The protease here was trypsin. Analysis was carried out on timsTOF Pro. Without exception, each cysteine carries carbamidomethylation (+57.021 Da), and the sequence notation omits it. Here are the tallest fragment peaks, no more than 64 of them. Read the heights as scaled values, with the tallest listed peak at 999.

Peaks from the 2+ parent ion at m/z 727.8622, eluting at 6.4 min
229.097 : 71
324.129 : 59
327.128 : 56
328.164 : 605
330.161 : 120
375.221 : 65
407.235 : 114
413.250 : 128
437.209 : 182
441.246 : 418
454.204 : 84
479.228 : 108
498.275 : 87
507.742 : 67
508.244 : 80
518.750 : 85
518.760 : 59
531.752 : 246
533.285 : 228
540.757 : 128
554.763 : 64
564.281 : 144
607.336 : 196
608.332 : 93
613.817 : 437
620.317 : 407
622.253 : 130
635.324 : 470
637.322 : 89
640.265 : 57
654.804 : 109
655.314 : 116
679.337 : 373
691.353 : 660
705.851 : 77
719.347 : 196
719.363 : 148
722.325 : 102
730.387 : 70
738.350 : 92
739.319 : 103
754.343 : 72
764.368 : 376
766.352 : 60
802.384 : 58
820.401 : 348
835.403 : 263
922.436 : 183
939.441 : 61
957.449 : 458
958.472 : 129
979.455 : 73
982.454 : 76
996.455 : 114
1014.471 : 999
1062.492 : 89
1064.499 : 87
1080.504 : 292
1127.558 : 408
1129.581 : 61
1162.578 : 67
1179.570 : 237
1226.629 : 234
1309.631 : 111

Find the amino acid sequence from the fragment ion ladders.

The precursor's neutral mass is 1453.710 Da, given m/z 727.8622 and charge 2+.

y ions read from the C-terminal end; the starting point is water plus a proton (19.018):
y(n) 375.221: +356.203 = an open gap
y(n) 533.285: +158.064 = a gap that could be A + S, or G + T
y(n) 620.317: +87.032 = S
y(n) 691.353: +71.036 = A
y(n) 820.401: +129.048 = E
y(n) 957.449: +137.048 = H
y(n) 1014.471: +57.022 = G
y(n) 1127.558: +113.087 = L/I
y(n) 1226.629: +99.071 = V
Going from the last y ion to the whole peptide (MH+): 228.09 = a gap that could be M + P, or N + N

b ladder, read from the N-terminal end, beginning with a proton (1.007):
b2 229.097: +228.090 = a gap that could be M + P, or N + N
b3 328.164: +99.067 = V
b4 441.246: +113.082 = L/I
b5 498.275: +57.029 = G
b6 635.324: +137.049 = H
b7 764.368: +129.044 = E
b8 835.403: +71.035 = A
b9 922.436: +87.033 = S
b10 979.455: +57.019 = G
b11 1080.504: +101.049 = T
b12 1179.570: +99.066 = V
Delta (MH+ - H2O - last b): 257.14 = a gap that could be E + K, or R + T

Result: [228.090 Da]VLGHEASGTV[257.14 Da], incomplete where a mass is shown. I and L are not distinguished.

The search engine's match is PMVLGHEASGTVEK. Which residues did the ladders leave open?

228.090 = PM (calculated 228.093)
257.14 = EK (calculated 257.138)
Its calculated mass is 1453.724 Da, and the precursor gives 1453.710.

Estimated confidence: firm, 99%
Fragment assignments: b2 at 229.097; GHE internal at 324.129; b3 at 328.164; TVE internal at 330.161; y3 at 375.221; VLGH internal at 407.235; a4 at 413.250; LGHE internal at 437.209; b4 at 441.246; y9(2+) at 479.228; b5 at 498.275; y10(2+) at 507.742; y10(2+) isotope at 508.244; b11-H2O(2+) at 531.752; y5 at 533.285; b11(2+) at 540.757; y11(2+) at 564.281; a6 at 607.336; y12(2+) at 613.817; y6 at 620.317; b6 at 635.324; b13(2+) at 654.804; y13(2+) at 679.337; y7 at 691.353; p-NH3(2+) at 719.347; b7 at 764.368; y8-H2O at 802.384; y8 at 820.401; b8 at 835.403; b9 at 922.436; y9-H2O at 939.441; y9 at 957.449; b10 at 979.455; y10-H2O at 996.455; y10 at 1014.471; b11-H2O at 1062.492; b11 at 1080.504; y11 at 1127.558; b12 at 1179.570; y12 at 1226.629